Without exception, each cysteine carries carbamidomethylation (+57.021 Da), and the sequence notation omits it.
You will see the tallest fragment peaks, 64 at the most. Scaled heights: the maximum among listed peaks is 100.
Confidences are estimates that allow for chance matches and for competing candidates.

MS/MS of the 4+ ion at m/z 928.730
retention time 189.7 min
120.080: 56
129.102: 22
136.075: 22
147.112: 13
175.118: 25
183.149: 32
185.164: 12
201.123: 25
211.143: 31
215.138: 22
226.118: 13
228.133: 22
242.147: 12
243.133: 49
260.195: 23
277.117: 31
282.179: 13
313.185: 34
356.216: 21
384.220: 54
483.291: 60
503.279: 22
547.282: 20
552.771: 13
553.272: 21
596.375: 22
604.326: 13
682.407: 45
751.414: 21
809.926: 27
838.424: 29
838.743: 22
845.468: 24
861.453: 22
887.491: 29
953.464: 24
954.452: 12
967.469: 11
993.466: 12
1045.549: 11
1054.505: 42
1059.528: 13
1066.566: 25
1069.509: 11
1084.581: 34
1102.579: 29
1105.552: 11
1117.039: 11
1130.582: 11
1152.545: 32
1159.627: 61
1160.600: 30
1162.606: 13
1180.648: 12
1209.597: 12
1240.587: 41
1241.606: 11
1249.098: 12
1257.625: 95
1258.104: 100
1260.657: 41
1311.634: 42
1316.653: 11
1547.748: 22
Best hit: LEILNVLSDSLPLADDVDLQHVASVTDSFTGADLK at M+1 (90%)
Modifications: none
Calculated mass: 3709.8938 Da
Cleavages seen: 18 of 34
Precursor neutral mass: 3710.891 Da (M+1 peak)
Order not shown by the fragments: L1-E2, L4-V6, L7-S10, P12-L13, D16-Q20, H21-V22, S24-V25, S28-F29, G31-D33
Marked peaks:
- y1, 147.112
- y2, 260.195
- y5, 503.279
- y6, 604.326
- y8, 838.424
- y9, 953.464
- y10, 1054.505
- y12, 1240.587
- y13, 1311.634
- y15, 1547.748
- y20 2+, 1059.528
- y21 2+, 1117.039
- y22 2+, 1152.545
- y24 2+, 1257.625
- y24 3+, 838.743
- b2, 243.133
- b3, 356.216
- b6, 682.407
- b10, 1084.581
- y1-H2O, 129.102
- y24-NH3 2+, 1249.098
- b10-H2O, 1066.566
- b11-NH3, 1180.648
- a2, 215.138
- int(LP-CO), 183.149
- int(LS), 201.123
- int(LP), 211.143
- int(LN), 228.133
- int(LQ), 242.147
- int(PLA), 282.179
- immonium F, 120.080

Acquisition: Origin (species): Homo sapiens. The sample: run type: fraction series; strain: HEK293; material: cells; dose: 1 mg peptide; fraction: 01. Peptides were generated by digestion with trypsin. Fragmentation used: HCD.